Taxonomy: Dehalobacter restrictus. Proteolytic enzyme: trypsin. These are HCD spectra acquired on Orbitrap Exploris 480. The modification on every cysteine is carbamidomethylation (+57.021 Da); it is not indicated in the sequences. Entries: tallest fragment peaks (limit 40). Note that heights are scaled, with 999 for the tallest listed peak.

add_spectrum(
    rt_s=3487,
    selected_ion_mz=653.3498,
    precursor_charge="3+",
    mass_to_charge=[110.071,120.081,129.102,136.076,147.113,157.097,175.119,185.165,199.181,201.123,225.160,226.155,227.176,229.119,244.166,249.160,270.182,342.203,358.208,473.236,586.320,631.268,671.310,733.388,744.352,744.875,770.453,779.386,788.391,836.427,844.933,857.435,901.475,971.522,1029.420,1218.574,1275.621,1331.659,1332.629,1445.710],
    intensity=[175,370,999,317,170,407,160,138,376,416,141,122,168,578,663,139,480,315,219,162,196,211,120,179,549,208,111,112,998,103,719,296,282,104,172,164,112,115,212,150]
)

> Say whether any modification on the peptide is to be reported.
No modifications to list.

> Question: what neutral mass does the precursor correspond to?
Take the m/z, subtract 1.00728, multiply what remains by 3, and you get 1957.028 Da.

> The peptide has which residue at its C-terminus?
K, lysine.

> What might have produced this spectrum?
GVLLSGRPSADATFLDNPK
Conf.: 0.99
Alternatives: none in contention

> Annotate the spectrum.
120.081 F immonium; 129.102 a2; 147.113 y1; 157.097 b2; 199.181 internal LL-CO; 201.123 internal LS; 226.155 y2-H2O; 227.176 internal LL; 229.119 internal LD; 244.166 y2; 270.182 b3; 358.208 y3; 473.236 y4; 586.320 y5; 733.388 y6; 744.875 y14++; 779.386 y15-H2O++; 788.391 y15++; 836.427 y16-NH3++; 844.933 y16++; 901.475 y17++; 1275.621 y12

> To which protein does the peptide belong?
Amidohydrolase family protein (GQ588_06810, A0A857DHV4), residues 132 to 150.

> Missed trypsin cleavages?
None.

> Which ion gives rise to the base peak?
What appears at m/z 129.102 is a2, namely the first 2 residues (GV), charge 1+, minus CO.

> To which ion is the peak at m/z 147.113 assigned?
The ion observed at m/z 147.113 is y1. It represents the last residue (K), charge 1+.